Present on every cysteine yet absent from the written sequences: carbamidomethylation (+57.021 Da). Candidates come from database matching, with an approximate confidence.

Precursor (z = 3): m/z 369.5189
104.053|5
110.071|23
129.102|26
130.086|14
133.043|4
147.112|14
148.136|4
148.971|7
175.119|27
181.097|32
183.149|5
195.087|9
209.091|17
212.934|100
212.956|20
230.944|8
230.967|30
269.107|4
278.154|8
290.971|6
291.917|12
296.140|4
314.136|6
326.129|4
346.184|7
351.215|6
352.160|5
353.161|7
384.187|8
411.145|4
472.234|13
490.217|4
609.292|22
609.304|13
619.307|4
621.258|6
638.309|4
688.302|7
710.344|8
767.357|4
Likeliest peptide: EPLGTHGHMK
Probability: 0.99
Modifications: none; Mass error: +0.9 ppm; Share of listed intensity explained: 33%; Bond coverage: 6 of 9; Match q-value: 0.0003; Observed mass: 1105.535 Da; Residues the ladder does not order: E1-L3, G7-H8
Peak labels:
| m/z | ion |
|---|---|
| 147.112 | y1 |
| 278.154 | y2 |
| 472.234 | y4 |
| 609.292 | y5 |
| 710.344 | y6 |
| 767.357 | y7 |
| 384.187 | y7²⁺ |
| 129.102 | y1-H2O |
| 130.086 | y1-NH3 |
| 209.091 | b2-H2O |
| 326.129 | int. GHM |
| 104.053 | imm(M) |
| 110.071 | imm(H) |

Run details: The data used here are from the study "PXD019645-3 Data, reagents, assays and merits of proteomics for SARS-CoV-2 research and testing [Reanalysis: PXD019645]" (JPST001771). The sample: material: cells. The proteins were cleaved with trypsin. Analysis was carried out on Orbitrap Fusion Lumos.